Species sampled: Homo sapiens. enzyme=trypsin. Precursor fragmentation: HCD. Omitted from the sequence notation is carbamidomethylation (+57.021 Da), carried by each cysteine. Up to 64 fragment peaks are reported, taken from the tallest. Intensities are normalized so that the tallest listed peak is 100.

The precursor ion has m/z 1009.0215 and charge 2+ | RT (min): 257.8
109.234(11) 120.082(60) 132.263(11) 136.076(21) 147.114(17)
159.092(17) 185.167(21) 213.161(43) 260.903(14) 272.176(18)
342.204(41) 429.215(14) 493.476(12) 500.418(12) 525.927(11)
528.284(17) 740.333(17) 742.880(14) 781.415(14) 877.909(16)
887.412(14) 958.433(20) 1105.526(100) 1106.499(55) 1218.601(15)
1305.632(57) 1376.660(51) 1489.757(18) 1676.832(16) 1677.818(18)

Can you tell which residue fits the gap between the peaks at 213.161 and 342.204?
Subtraction gives 129.043, which matches the residue mass of glutamate (E) (129.043).

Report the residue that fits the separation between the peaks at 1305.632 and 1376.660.
The distance between the peaks is 71.028, which fits the residue mass of alanine (A), 71.037.

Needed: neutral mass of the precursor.
(m/z − 1.00728) × 2 = 2016.028 Da.

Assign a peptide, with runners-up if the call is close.
VLEWIASIFAFATCGGFK
Probability correct: 99%

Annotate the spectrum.
imm(F) at 120.082 | y1 at 147.114 | imm(W) at 159.092 | a2 at 185.167 | b2 at 213.161 | b3 at 342.204 | int. LEW at 429.215 | b4 at 528.284 | y7 at 740.333 | y8 at 887.412 | y10 at 1105.526 | y11 at 1218.601 | y12 at 1305.632 | y13 at 1376.660 | y14 at 1489.757